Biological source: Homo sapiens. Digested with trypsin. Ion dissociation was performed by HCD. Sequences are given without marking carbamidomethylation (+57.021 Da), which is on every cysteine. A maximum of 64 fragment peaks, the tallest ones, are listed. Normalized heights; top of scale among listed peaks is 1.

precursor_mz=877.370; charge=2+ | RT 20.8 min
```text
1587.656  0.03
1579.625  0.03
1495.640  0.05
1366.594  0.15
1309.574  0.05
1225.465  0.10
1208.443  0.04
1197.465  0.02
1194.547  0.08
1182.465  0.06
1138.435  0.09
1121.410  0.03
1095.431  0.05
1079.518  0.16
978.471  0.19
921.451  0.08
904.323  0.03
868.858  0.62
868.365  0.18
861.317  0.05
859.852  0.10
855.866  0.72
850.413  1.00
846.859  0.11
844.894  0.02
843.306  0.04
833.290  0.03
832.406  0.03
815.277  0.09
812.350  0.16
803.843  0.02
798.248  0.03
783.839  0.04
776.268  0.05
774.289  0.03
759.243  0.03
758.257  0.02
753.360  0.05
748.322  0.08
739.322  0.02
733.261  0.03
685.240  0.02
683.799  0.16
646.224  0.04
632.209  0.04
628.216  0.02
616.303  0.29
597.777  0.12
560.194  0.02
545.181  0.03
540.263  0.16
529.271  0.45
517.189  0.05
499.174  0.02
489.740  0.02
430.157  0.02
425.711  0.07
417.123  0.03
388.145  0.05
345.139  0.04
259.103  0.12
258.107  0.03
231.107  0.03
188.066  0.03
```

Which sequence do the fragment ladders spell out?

At charge 2+, a precursor m/z of 877.370 gives a neutral mass of 1752.725 Da.

y series, C-terminal residue first, counted from water plus a proton (19.018):
y ion 529.271: +510.253 = an unread stretch
y ion 616.303: +87.032 = S
y ion 753.360: +137.057 = H
y ion 850.413: +97.053 = P
y ion 921.451: +71.038 = A
y ion 978.471: +57.020 = G
y ion 1079.518: +101.047 = T
y ion 1194.547: +115.029 = D
y ion 1309.574: +115.027 = D
y ion 1366.594: +57.020 = G
y ion 1495.640: +129.046 = E
MH+ minus the last y ion: 258.09 = perhaps E + E

Stepping through the b ions from the N-terminus, beginning from a proton (1.007):
b ion 188.066: +187.059 = an unread stretch
b ion 259.103: +71.037 = A
b ion 388.145: +129.042 = E
b ion 560.194: +172.049 = perhaps D + G (order unknown)
b ion 776.268: +216.074 = perhaps D + T, or E + S (order unknown)
b ion 833.290: +57.022 = G
b ion 904.323: +71.033 = A
b ion 1138.435: +234.112 = perhaps A + Y, or F + S, or H + P (order unknown)
b ion 1225.465: +87.030 = S
b ion 1579.625: +354.160 = an unread stretch
Gap between the last b ion and the whole peptide (MH+, less water): 156.10 = R

Result: (187.059 Da)AEGDDTGAPHS(354.160 Da)R, incomplete where a mass is shown.

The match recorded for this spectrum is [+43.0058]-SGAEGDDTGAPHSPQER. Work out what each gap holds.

- [+43.0058]-SG: calculated 187.059, observed 187.059
- PQE: calculated 354.154, observed 354.160
Peptide mass: 1752.730 Da (calculated).

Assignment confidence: 0.99
Peak labels: 188.066 [b2] | 231.107 [a3] | 258.107 [int(QE)] | 259.103 [b3] | 345.139 [int(DTGA)] | 388.145 [b4] | 417.123 [int(EGDD)] | 489.740 [y9^2] | 529.271 [y4] | 540.263 [y10^2] | 560.194 [b6] | 597.777 [y11^2] | 616.303 [y5] | 683.799 [y13^2] | 739.322 [y14-H2O^2] | 748.322 [y14^2] | 753.360 [y6] | 758.257 [b8-H2O] | 776.268 [b8] | 783.839 [y15^2] | 803.843 [y16-NH3^2] | 812.350 [y16^2] | 815.277 [b9-H2O] | 832.406 [y7-H2O] | 833.290 [b9] | 850.413 [y7] | 868.365 [precursor-H2O^2] | 868.858 [precursor-NH3^2] | 904.323 [b10] | 921.451 [y8] | 978.471 [y9] | 1079.518 [y10] | 1138.435 [b12] | 1194.547 [y11] | 1197.465 [a13] | 1225.465 [b13] | 1309.574 [y12] | 1366.594 [y13] | 1495.640 [y14] | 1579.625 [b16]